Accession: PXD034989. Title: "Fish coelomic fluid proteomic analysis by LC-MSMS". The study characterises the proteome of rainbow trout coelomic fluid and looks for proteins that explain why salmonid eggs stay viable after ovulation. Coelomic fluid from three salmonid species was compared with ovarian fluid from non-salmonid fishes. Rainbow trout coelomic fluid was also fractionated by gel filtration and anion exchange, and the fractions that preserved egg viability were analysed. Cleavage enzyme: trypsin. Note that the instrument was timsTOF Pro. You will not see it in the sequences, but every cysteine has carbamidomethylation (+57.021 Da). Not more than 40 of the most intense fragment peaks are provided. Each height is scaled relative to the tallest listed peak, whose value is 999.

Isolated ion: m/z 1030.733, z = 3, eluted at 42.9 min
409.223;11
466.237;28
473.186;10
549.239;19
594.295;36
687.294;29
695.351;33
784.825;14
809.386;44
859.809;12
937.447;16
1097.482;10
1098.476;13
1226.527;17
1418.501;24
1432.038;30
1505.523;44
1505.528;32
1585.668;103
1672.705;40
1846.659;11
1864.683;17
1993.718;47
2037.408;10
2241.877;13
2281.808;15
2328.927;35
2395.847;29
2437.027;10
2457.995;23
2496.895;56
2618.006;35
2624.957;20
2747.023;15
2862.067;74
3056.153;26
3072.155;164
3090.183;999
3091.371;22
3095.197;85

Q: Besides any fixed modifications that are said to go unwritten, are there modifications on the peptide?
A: No modification to report.

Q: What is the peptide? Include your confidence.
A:
1. DIDECESGTHNCSPDFECQNTQGSFR	firm

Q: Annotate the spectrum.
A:
- parent+, 3090.183
- y13+, 1585.668
- y24+, 2862.067
- b21+, 2496.895
- b17+, 1993.718
- y7+, 809.386
- y14+, 1672.705
- y5+, 594.295
- y20+, 2328.927
- y22+, 2618.006
- y6+, 695.351
- b13+, 1505.528
- b20+, 2395.847
- y11++, 687.294
- y4+, 466.237
- b12+, 1418.501
- y21+, 2457.995
- b22+, 2624.957
- y9++, 549.239
- y10+, 1226.527
- b16+, 1864.683
- y8+, 937.447
- b19+, 2281.808
- y23+, 2747.023
- y13-NH3++, 784.825
- y9+ isotope, 1098.476
- y19+, 2241.877
- y3+, 409.223
- b16-H2O+, 1846.659
- b4+, 473.186
- y9+, 1097.482